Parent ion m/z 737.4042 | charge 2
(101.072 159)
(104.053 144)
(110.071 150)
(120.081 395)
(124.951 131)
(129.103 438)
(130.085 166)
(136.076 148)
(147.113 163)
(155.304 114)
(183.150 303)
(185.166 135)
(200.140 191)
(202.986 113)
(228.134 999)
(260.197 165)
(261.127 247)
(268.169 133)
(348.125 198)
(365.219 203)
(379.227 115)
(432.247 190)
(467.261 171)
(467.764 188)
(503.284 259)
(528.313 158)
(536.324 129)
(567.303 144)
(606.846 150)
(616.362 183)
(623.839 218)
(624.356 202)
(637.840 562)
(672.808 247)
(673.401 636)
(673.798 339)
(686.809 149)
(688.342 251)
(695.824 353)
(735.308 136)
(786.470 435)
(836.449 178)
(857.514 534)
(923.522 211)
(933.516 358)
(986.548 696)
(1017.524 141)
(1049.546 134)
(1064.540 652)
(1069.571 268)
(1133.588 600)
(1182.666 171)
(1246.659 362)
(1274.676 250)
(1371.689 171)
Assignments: 147.11 y1, 260.20 y2, 432.25 y4, 503.28 y5, 616.36 y6, 673.40 y7, 786.47 y8, 857.51 y9, 986.55 y10, 1133.59 y11, 567.30 y11++, 1246.66 y12, 623.84 y12++, 228.13 b2, 688.34 b6, 129.10 y1-H2O, 130.09 y1-NH3, 200.14 a2, 261.13 IM(ox) internal, 348.13 M(ox)EA internal, 104.05 Imm-M
ID: INIM(ox)EALGLAGDLK
ID confidence: firm, 99%
Molecular formula: C64H112N16O21S
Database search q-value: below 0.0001
From protein: Polysaccharide export protein (Celly_2643, F0R9W5)
Position in protein: 161-174
Taxon: Cellulophaga lytica
Precursor neutral mass: 1472.794 Da
Order not shown by the fragments: I1-N2, G11-D12

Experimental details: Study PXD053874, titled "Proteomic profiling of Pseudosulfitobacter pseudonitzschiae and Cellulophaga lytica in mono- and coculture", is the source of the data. The study's record names Cellulophaga lytica and Pseudosulfitobacter pseudonitzschiae. Sample conditions: material: cells from agar colonies; medium: RMAR agar (1.2% agar). Proteins were proteolysed with trypsin. Peptides were fragmented with HCD and the spectra were recorded on Orbitrap Exploris 480.